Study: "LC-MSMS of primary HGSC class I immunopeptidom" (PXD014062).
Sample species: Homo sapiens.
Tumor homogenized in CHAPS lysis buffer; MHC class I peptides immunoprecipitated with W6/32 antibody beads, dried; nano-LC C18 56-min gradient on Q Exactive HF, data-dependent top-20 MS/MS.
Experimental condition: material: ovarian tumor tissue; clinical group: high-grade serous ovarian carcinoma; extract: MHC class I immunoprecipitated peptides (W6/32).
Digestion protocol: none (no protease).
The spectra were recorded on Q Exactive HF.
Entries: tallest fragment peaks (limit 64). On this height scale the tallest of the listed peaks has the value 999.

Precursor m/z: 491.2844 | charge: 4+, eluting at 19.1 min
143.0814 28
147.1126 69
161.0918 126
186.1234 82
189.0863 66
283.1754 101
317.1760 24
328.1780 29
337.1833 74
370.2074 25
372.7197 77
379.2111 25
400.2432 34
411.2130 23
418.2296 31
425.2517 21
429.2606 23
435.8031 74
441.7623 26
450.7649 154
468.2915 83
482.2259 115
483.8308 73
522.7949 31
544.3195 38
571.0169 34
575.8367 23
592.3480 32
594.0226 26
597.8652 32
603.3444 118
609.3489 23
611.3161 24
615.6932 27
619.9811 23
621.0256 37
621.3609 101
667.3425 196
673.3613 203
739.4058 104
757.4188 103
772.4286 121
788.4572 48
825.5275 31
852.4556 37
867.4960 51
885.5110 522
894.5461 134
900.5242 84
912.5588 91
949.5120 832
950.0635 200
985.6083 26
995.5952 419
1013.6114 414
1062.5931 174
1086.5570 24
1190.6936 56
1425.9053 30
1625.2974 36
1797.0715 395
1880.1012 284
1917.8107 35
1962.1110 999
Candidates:
- TSARKEVKLPGKGKSTM[+15.9949]K, confident
Modifications: oxidation on M17; Precursor mass error: -0.3 ppm; Backbone bonds with an ion: 11 of 17; Species: Homo sapiens; Observed mass: 1961.108 Da; Stretches of unproven order: A3-K5, G11-K12, G13-K14, S15-M17
Identified fragments:
143.0814 28 unknown
147.1126 69 y1
161.0918 126 a2
186.1234 82 internal GK
189.0863 66 b2
283.1754 101 internal PGK
317.1760 24 y9^3
328.1780 29 b6-18^2
337.1833 74 b6^2
370.2074 25 unknown
372.7197 77 unknown
379.2111 25 unknown
400.2432 34 unknown
411.2130 23 unknown
418.2296 31 y4-64
425.2517 21 unknown
429.2606 23 unknown
435.8031 74 unknown
441.7623 26 b8-18^2
450.7649 154 b8^2
468.2915 83 internal PGKGK
482.2259 115 y4
483.8308 73 unknown
522.7949 31 y10-18^2
544.3195 38 b5
571.0169 34 unknown
575.8367 23 b11-17^2
592.3480 32 unknown
594.0226 26 unknown
597.8652 32 unknown
603.3444 118 y6-64
609.3489 23 unknown
611.3161 24 unknown
615.6932 27 unknown
619.9811 23 unknown
621.0256 37 y17^3
621.3609 101 unknown
667.3425 196 y6
673.3613 203 b6
739.4058 104 unknown
757.4188 103 unknown
772.4286 121 b7
788.4572 48 y8-64
825.5275 31 unknown
852.4556 37 y8
867.4960 51 unknown
885.5110 522 y9-64
894.5461 134 unknown
900.5242 84 b8
912.5588 91 unknown
949.5120 832 y9
950.0635 200 unknown
985.6083 26 a9
995.5952 419 b9-18
1013.6114 414 b9
1062.5931 174 y10
1086.5570 24 unknown
1190.6936 56 y11
1425.9053 30 unknown
1625.2974 36 unknown
1797.0715 395 y17-64
1880.1012 284 unknown
1917.8107 35 unknown
1962.1110 999 precursor